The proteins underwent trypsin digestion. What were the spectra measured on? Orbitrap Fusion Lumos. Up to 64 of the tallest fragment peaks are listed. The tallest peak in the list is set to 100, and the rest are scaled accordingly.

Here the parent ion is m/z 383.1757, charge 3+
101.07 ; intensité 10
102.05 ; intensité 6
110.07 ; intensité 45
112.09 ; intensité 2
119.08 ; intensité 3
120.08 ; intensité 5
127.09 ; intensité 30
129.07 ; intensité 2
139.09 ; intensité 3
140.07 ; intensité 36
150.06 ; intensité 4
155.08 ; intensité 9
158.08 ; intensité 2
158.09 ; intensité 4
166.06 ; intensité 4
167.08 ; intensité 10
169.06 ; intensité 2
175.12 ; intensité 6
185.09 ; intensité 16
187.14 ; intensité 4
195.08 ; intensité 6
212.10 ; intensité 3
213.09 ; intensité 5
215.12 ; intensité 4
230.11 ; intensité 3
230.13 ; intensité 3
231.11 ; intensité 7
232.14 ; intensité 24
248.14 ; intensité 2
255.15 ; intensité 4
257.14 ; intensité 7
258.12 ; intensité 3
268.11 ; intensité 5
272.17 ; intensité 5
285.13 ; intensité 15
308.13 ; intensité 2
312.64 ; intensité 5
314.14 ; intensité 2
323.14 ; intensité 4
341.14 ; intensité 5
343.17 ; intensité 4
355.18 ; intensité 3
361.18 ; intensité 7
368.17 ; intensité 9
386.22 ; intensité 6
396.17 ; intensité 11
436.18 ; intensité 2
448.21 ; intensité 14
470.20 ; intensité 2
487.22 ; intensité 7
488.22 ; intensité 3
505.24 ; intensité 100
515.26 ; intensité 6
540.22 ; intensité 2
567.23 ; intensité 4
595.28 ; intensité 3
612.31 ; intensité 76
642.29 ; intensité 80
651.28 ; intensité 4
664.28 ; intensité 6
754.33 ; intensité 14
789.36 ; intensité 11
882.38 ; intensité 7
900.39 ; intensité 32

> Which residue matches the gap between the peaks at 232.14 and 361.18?
gap=129.04; residue=glutamate (E); residue mass=129.04

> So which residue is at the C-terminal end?
Arginine, i.e. R.

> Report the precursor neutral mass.
Result 1146.505 Da; calc: (m/z − 1.00728) × 3.

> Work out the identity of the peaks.
y1 +R 175.12
y2 +G 232.14
y3 +E 361.18
y4 +S 448.21
y5 +G 505.24
y6 +H 642.29
y7 +F 789.36
y1-NH3 158.09
y2-NH3 215.12
y3-H2O 343.17
y5-H2O 487.22
y6-H2O^2 312.64
y8-NH3 900.39
b2-H2O 213.09
b3-H2O 341.14
b4-H2O 488.22
a1 102.05
FH-CO internal 257.14
FH internal 285.13
imm(Q) 101.07
imm(H) 110.07
imm(R-NH3) 112.09
imm(F) 120.08

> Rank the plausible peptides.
{"ETQFHGSEGR": 0.99}

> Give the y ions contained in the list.
y1, y2, y3, y4, y5, y6 and y7.

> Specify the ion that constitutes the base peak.
The peak at m/z 505.24 belongs to y5, i.e. the last 5 residues (GSEGR), charge 1+.

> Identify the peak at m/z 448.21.
The m/z 448.21 peak is y4, meaning the last 4 residues (SEGR), charge 1+.